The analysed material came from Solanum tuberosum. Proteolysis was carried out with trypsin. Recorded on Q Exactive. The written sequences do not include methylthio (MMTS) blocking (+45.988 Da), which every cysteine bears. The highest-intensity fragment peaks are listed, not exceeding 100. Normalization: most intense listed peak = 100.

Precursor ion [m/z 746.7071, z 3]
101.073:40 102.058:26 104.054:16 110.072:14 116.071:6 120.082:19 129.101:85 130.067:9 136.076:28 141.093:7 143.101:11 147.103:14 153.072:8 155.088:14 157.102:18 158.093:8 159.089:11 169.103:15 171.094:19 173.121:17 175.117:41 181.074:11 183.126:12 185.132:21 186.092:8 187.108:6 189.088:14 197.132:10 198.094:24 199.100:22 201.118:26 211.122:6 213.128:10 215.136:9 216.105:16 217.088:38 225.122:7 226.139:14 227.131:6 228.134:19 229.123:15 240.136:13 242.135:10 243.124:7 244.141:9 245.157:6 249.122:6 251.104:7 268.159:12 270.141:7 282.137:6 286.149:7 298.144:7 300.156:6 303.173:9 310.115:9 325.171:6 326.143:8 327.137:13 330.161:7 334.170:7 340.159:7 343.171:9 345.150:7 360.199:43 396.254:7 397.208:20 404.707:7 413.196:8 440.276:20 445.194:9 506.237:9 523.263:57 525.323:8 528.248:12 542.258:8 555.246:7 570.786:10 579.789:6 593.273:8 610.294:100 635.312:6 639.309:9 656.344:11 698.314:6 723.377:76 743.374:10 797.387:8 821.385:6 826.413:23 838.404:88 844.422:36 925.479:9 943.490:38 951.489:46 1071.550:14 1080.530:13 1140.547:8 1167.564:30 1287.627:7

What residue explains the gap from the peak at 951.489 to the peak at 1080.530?
The observed gap, 129.041, agrees with the residue mass of glutamate (E), 129.043.

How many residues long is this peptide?
Residue count: 20.

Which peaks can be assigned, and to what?
M immonium at 104.054, Y immonium at 136.076, y1-17 at 158.093, y1 at 175.117, int ST at 189.088, int VQ at 228.134, int SY at 251.104, y2-17 at 286.149, int GLE at 300.156, y3-17 at 343.171, y3 at 360.199, int PGLE at 397.208, int SELD at 445.194, y4-17 at 506.237, y4 at 523.263, int PGLEM at 528.248, b11-18^2 at 570.786, b11^2 at 579.789, y5-17 at 593.273, y5 at 610.294, b12-18^2 at 635.312, b6 at 656.344, y6 at 723.377, b7 at 743.374, y7-17 at 821.385, b8-18 at 826.413, y7 at 838.404, b8 at 844.422, b9-18 at 925.479, b9 at 943.490, y8 at 951.489, b10 at 1071.550, y9 at 1080.530, y10 at 1167.564, b12 at 1287.627

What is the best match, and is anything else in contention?
KPGLEMSTVQSELDLSYGQR (almost certain)